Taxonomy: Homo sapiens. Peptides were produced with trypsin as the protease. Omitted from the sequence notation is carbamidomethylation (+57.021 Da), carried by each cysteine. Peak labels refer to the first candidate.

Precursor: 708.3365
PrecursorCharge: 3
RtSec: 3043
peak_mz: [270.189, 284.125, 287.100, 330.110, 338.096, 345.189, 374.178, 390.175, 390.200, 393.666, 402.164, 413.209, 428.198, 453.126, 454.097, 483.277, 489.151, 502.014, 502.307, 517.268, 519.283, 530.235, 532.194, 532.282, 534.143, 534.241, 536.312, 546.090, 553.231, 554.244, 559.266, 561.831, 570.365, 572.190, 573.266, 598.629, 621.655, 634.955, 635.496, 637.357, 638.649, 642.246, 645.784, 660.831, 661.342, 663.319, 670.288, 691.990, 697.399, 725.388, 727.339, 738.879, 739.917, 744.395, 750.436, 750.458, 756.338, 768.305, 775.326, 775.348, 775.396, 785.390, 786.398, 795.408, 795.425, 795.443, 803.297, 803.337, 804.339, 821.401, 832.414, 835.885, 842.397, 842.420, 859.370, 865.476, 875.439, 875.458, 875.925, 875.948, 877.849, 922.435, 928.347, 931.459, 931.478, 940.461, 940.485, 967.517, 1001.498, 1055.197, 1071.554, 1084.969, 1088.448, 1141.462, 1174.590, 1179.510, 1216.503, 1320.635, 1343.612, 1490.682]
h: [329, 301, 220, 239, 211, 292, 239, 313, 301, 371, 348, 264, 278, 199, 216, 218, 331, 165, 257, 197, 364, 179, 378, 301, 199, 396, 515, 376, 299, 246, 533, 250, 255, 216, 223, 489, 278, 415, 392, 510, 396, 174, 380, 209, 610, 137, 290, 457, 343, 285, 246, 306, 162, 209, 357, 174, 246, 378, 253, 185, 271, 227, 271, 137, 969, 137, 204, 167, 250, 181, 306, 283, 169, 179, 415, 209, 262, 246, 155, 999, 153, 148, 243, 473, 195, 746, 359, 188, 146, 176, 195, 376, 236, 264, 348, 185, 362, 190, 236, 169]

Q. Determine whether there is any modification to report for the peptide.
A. None to report.

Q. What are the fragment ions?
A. 536.312 = y4; 637.357 = y5 +T; 750.436 = y6 +L; 865.476 = y7 +D; 519.283 = y9²⁺ +AT; 1320.635 = y12 +PGE; 660.831 = y12²⁺; 738.879 = y13²⁺ +R; 795.425 = y14²⁺ +L; 875.439 = y15²⁺ +C; 534.143 = b4; 803.337 = b6 +LR; 402.164 = b6²⁺; 931.459 = y16-NH3²⁺; 393.666 = b6-NH3²⁺; 859.370 = b15-NH3²⁺

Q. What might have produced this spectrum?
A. DEECLRPGEATDLTFLEK (confidence 99%)

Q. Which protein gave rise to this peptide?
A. Unconventional myosin-Ic (MYO1C, O00159), residues 495 to 512.

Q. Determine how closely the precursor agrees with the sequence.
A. Taking 708.3369 as the calculated m/z, the error equals -0.6 ppm.

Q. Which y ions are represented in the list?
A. y4, y5, y6, y7, y9, y12, y13, y14 and y15.

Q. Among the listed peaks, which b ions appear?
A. b4 and b6.